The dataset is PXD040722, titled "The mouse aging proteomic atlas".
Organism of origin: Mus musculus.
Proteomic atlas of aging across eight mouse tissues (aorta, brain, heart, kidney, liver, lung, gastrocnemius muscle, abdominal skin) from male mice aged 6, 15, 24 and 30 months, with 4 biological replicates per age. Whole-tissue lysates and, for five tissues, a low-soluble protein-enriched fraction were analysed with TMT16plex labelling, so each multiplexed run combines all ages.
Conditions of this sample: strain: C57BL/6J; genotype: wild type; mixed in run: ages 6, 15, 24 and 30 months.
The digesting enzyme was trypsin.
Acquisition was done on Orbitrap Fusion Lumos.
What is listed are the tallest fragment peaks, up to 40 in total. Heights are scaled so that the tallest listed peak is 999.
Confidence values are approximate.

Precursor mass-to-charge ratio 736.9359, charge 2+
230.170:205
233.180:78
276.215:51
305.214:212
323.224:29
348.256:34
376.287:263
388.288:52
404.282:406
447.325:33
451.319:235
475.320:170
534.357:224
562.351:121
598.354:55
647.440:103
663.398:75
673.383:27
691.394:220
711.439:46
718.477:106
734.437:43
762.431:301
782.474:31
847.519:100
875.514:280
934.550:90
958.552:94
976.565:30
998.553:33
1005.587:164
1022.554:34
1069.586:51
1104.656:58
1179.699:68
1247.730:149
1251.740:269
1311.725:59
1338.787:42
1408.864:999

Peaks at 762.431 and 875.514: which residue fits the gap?
Peak-to-peak difference 113.083; matches leucine or isoleucine (L/I), residue mass 113.084.

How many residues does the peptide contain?
Residues: 8.

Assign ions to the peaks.
| m/z | ion |
|---|---|
| 451.319 | y(1) +K(tmtpro) |
| 598.354 | y(2) +M(ox) |
| 711.439 | y(3) +L |
| 782.474 | y(4) +A |
| 998.553 | y(6) +SE |
| 1069.586 | y(7) +A |
| 404.282 | b(1) +(tmtpro)-V |
| 475.320 | b(2) +A |
| 562.351 | b(3) +S |
| 691.394 | b(4) +E |
| 762.431 | b(5) +A |
| 875.514 | b(6) +L |
| 1022.554 | b(7) +M(ox) |
| 647.440 | y(3)-CH4SO |
| 718.477 | y(4)-CH4SO |
| 934.550 | y(6)-CH4SO |
| 1005.587 | y(7)-CH4SO |
| 673.383 | b(4)-H2O |
| 958.552 | b(7)-CH4SO |
| 376.287 | a(1) |
| 447.325 | a(2) |
| 534.357 | a(3) |
| 663.398 | a(4) |
| 734.437 | a(5) |
| 847.519 | a(6) |
| 305.214 | cleaved tag |

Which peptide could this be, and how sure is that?
(tmtpro)-VASEALM(ox)K(tmtpro) (confidence 99%)

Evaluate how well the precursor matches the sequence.
Calculated m/z: 736.9355; error: +0.5 ppm.

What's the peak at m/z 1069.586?
At m/z 1069.586 the ion is y(7), which denotes the last 7 residues (ASEALMK), charge 1+.

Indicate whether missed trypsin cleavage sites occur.
None present.